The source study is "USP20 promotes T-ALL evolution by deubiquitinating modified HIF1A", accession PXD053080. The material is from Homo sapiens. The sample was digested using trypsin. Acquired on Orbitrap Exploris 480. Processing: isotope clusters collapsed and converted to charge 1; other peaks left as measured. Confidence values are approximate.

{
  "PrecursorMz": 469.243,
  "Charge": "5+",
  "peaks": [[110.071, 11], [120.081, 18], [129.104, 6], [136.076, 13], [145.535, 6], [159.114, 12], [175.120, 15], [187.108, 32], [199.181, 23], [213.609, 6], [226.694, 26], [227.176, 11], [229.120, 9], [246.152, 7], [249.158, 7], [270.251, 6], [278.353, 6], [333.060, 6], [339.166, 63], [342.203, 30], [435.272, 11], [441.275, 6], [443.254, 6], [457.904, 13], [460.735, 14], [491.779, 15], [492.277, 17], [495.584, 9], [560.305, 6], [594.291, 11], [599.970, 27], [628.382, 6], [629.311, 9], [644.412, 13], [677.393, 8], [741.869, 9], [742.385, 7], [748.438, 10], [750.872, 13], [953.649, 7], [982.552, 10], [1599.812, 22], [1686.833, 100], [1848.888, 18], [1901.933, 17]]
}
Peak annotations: 1686.833 (y14) | 187.108 (internal-VS) | 342.203 (b3) | 199.181 (a2) | 1599.812 (y13) | 120.081 (F immonium) | 492.277 (y8 2+ M+1) | 1901.933 (y16) | 491.779 (y8 2+) | 175.120 (y1) | 457.904 (y11 3+) | 750.872 (y12 2+) | 159.114 (internal-VS-CO) | 227.176 (b2) | 110.071 (H immonium) | 435.272 (y3) | 982.552 (y8) | 748.438 (y6) | 741.869 (y12-H2O 2+) | 229.120 (internal-ID) | 677.393 (y5) | 441.275 (b4) | 560.305 (y9 2+) | 443.254 (y7 2+)
Candidates:
  IIDVSQSVEHDHPHALEFLR: confident, 99%
Monoisotopic mass: 2341.1815 Da; Share of listed intensity explained: 61%; Bond coverage: 14 of 19; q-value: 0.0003; Protein: Serine/threonine-protein kinase RIO1 (RIOK1, Q9BRS2); Organism: Homo sapiens; Precursor neutral mass: 2341.179 Da